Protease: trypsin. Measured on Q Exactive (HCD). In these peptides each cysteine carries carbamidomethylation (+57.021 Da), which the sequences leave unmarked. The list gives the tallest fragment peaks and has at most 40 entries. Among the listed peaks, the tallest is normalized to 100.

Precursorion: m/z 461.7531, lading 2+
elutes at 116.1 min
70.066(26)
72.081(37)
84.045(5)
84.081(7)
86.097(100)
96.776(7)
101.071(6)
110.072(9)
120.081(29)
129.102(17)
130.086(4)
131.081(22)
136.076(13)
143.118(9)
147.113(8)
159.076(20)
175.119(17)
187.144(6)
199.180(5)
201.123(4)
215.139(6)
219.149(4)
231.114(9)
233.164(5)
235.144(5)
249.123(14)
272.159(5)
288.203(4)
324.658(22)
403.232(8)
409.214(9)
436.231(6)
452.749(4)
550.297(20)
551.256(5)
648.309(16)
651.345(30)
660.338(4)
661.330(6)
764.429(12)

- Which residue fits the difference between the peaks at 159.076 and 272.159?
  Here the gap is 113.083, a match for leucine or isoleucine (L/I) with its residue mass of 113.084.

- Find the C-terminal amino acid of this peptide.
  It is arginine (R).

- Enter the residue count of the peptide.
  8 residues long.

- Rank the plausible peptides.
  #1 SALTFVER (99%)

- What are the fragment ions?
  [(72.08, "imm. V"), (84.05, "imm. E-H2O"), (86.10, "imm. L/I"), (120.08, "imm. F"), (131.08, "a2"), (159.08, "b2"), (175.12, "y1"), (187.14, "int. LT-CO"), (215.14, "int. LT"), (231.11, "int. TF-H2O"), (249.12, "int. TF"), (272.16, "b3"), (403.23, "y3"), (452.75, "precursor-H2O²⁺"), (550.30, "y4"), (651.35, "y5"), (764.43, "y6")]

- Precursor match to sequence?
  -0.4 ppm, based on a calculated m/z of 461.7533.

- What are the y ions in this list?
  y1, y3, y4, y5 and y6.